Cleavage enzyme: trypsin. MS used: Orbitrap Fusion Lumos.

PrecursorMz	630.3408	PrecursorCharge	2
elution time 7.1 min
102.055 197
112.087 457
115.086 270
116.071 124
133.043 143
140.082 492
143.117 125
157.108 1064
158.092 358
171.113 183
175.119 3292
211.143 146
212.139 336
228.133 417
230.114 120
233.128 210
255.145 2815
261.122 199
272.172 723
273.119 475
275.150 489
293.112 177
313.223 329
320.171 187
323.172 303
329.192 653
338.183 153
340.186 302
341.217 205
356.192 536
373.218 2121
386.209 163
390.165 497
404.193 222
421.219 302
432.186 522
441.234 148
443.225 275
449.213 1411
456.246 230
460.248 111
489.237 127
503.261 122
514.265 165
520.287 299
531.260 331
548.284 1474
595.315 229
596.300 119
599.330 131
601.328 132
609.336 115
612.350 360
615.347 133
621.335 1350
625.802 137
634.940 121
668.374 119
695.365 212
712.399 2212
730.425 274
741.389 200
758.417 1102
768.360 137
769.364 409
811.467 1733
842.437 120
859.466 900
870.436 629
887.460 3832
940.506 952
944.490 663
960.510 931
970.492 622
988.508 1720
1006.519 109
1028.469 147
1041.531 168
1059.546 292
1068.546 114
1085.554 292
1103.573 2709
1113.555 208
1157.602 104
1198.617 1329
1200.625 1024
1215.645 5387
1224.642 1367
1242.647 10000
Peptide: RYEVPLETPR
How sure: 99%
Other candidates: none in contention
Mods: none; Chemical formula: C56H90N16O17; Precursor error: +0.0 ppm; Bond coverage: 9 of 9; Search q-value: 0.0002
Peak annotations:
175.119: y1
272.172: y2
373.218: y3
615.347: y5
712.399: y6
811.467: y7
940.506: y8
1103.573: y9
320.171: b2
449.213: b3
548.284: b4
323.172: b5(2+)
758.417: b6
887.460: b7
988.508: b8
1085.554: b9
157.108: y1-H2O
158.092: y1-NH3
255.145: y2-NH3
356.192: y3-NH3
695.365: y6-NH3
432.186: b3-NH3
531.260: b4-NH3
741.389: b6-NH3
870.436: b7-NH3
970.492: b8-H2O
421.219: a3
520.287: a4
730.425: a6
859.466: a7
960.510: a8
621.335: prec-H2O(2+)
211.143: internal PL
293.112: internal YE
340.186: internal PLE
441.234: internal PLET
489.237: internal YEVP
102.055: immonium E
112.087: immonium R-NH3